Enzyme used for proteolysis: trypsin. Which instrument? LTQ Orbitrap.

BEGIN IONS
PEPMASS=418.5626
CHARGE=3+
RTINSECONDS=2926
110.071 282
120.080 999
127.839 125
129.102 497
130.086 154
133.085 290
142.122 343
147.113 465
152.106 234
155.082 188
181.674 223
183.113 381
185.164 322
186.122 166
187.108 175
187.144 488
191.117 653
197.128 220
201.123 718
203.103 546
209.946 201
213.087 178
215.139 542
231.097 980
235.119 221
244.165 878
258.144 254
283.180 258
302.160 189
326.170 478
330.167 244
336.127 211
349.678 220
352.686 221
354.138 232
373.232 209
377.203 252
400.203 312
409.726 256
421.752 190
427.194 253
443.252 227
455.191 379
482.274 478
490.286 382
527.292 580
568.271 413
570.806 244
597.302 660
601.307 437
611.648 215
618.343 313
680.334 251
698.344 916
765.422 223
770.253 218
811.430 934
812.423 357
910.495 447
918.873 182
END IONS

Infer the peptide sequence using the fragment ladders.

The uncharged mass of the precursor at m/z 418.5626 (3+) is 1252.666 Da.

y series, read from the C-terminus, beginning at water plus a proton (19.018):
y1 147.113: +128.095 = K
y2 244.165: +97.052 = P
y4 482.274: +238.109 = a gap that could be H + T
y5 597.302: +115.028 = D
y6 698.344: +101.042 = T
y7 811.430: +113.086 = L/I
y8 910.495: +99.065 = V
Interval from the last y ion to the full peptide (MH+): 343.18 = an unassigned stretch

Stepping through the b ions from the N-terminus, beginning from a proton (1.007):
b2 215.139: +214.132 = a gap that could be L/I + T
b4 443.252: +228.113 = a gap that could be D + L/I, or E + V, or M + P

The complement of y 910.495 lies 129.05 from b 215.139: E

Together the steps give [214.132]EVLTD[238.109]PK, with each open stretch written as its mass. L = Leu or Ile.

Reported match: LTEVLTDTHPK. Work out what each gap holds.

LT accounts for the 214.132 gap (calc. 214.132).
TH accounts for the 238.109 gap (calc. 238.107).
Peptide mass: 1252.666 Da (calculated).

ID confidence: 0.99
Assigned peaks: 811.430 y(7) | 698.344 y(6) | 244.165 y(2) | 597.302 y(5) | 191.117 y(3)(2+) | 215.139 b(2) | 129.102 y(1)-H2O | 187.144 a(2) | 482.274 y(4) | 326.170 b(3)-H2O | 147.113 y(1) | 910.495 y(8) | 455.191 int. TDTH | 110.071 immonium H | 680.334 y(6)-H2O | 330.167 int. TEV | 570.806 y(10)(2+) | 354.138 int. DTH | 443.252 b(4) | 349.678 y(6)(2+) | 197.128 b(2)-H2O | 130.086 y(1)-NH3